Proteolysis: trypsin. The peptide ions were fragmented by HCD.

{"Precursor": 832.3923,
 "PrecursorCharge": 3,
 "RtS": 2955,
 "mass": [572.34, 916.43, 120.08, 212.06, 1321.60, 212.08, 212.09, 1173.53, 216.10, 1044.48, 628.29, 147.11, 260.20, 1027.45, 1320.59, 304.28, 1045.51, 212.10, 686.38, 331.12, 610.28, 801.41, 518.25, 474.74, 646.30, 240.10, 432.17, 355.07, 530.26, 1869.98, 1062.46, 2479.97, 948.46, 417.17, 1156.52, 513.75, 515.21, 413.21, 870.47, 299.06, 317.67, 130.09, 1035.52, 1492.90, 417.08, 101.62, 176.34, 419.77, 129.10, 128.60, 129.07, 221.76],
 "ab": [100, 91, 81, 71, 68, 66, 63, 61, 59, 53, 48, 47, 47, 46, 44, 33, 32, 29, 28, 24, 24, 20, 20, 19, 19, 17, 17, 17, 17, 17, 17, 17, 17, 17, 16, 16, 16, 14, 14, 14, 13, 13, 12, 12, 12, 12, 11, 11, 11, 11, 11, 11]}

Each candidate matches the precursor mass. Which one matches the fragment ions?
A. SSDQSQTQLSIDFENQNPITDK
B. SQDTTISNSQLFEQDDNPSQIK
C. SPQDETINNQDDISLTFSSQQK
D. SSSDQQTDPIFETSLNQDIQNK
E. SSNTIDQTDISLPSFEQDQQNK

Option: B; peptide: SQDTTISNSQLFEQDDNPSQIK. Per candidate, the matched b and y ions number 3 for A, 14 for B, 2 for C, 1 for D and 1 for E.

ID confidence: secure
Ions assigned:
147.11	y1 +K
260.20	y2 +I
572.34	y5 +PSQ
686.38	y6 +N
801.41	y7 +D
916.43	y8 +D
1044.48	y9 +Q
1173.53	y10 +E
1320.59	y11 +F
216.10	b2 +SQ
331.12	b3 +D
432.17	b4 +T
646.30	b6 +TI
1062.46	b10
129.10	y1-H2O
130.09	y1-NH3
1027.45	y9-NH3
513.75	y9-H2O^2
1156.52	y10-NH3
515.21	b5-H2O
628.29	b6-H2O
417.17	int. SNSQ
120.08	F immonium
1321.60	y11+i